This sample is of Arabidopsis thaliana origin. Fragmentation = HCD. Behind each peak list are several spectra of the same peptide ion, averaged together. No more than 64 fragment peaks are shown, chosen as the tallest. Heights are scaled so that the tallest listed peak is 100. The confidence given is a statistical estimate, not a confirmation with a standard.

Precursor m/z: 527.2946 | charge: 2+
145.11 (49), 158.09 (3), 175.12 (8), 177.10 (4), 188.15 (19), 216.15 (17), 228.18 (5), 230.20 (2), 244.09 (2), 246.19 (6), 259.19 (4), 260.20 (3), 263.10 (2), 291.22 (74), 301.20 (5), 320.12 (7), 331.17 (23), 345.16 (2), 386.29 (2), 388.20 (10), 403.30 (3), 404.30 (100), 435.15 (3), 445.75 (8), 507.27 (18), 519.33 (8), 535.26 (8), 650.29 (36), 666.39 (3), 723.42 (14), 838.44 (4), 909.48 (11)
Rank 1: [iTRAQ4plex]-ADGFDLK[iTRAQ4plex] 0.99
Modifications: an iTRAQ 4-plex tag on the N-terminus and an iTRAQ 4-plex tag on K7
Chemical formula: C42[13C]6H76N10[15N]2O14
Calculated monoisotopic mass: 1052.5746 Da
Cleavages seen: 6 of 6
Fragment annotation:
145.11: cleaved tag
188.15: a1+
216.15: b1+
263.10: internal-FD
291.22: y1+
320.12: internal-DGF
331.17: b2+
386.29: y2-H2O+
388.20: b3+
404.30: y2+
435.15: internal-DGFD
507.27: a4+
519.33: y3+
535.26: b4+
650.29: b5+
666.39: y4+
723.42: y5+
838.44: y6+